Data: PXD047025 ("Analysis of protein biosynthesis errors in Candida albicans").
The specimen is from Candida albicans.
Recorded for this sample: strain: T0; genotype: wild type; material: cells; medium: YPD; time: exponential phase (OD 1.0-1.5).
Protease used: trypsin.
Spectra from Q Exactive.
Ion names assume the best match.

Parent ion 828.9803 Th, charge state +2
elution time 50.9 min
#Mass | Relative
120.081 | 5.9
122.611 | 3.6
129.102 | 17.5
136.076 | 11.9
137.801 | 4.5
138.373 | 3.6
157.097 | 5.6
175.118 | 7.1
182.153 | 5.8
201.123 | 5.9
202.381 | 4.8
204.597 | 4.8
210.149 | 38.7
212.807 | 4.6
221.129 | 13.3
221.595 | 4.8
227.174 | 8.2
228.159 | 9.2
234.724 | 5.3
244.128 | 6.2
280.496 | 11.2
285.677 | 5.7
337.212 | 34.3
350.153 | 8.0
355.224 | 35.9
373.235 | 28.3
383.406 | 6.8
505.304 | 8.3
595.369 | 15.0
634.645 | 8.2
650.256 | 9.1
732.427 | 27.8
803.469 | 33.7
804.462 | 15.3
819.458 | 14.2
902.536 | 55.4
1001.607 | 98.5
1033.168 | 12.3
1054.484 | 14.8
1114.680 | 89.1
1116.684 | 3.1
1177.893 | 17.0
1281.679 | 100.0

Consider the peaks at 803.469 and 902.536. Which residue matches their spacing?
The interval measures 99.067 and matches valine (V), residue mass 99.068.

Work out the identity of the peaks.
129.102 a2 | 157.097 b2 | 175.118 y1 | 227.174 int(II) | 595.369 y5 | 732.427 y6 | 803.469 y7 | 902.536 y8 | 1001.607 y9 | 1114.680 y10

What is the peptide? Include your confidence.
GVASDIIVVAHGHILR
Match confidence: almost certain

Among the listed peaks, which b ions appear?
b2.

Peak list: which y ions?
y1, y5, y6, y7, y8, y9 and y10.

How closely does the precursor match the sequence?
m/z calculated: 828.9808. Resulting error: -0.6 ppm.